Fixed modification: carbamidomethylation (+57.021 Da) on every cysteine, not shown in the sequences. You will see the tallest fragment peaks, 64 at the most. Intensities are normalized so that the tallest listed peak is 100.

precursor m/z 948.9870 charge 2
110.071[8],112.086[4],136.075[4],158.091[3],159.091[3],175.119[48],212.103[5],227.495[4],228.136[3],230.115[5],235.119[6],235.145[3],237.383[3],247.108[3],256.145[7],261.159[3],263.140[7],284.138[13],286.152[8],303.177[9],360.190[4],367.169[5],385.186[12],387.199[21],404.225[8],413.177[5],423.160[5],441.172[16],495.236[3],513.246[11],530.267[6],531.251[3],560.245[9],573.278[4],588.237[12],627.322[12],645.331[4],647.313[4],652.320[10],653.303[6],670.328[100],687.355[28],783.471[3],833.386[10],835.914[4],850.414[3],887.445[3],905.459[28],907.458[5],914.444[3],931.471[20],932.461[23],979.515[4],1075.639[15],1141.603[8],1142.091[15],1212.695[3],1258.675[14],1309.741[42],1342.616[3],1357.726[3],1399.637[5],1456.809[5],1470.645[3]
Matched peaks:
| m/z | ion |
|---|---|
| 175.119 | y1 +R |
| 1075.639 | y9 |
| 1212.695 | y10 +H |
| 1309.741 | y11 +P |
| 1456.809 | y12 +F |
| 441.172 | b4 |
| 588.237 | b5 +F |
| 158.091 | y1-NH3 |
| 423.160 | b4-H2O |
| 413.177 | a4 |
| 560.245 | a5 |
| 110.071 | H immonium |
| 112.086 | R-NH3 immonium |
| 136.075 | Y immonium |
Call: DSTHFPHPLMIYAIVR [probable, 90%]
Theoretical neutral mass: 1895.9716 Da
Error: -6.4 ppm
Intensity explained: 27%
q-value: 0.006
Neutral mass: 1895.959 Da
Residues whose order the peaks leave open: D1-H4, P8-V15

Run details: The sample analysed here came from Bos taurus. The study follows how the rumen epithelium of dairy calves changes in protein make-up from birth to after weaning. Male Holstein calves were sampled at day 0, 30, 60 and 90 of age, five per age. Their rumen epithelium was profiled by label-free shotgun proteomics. The peptides result from digestion with trypsin. How were the spectra acquired? On Q Exactive HF, using HCD.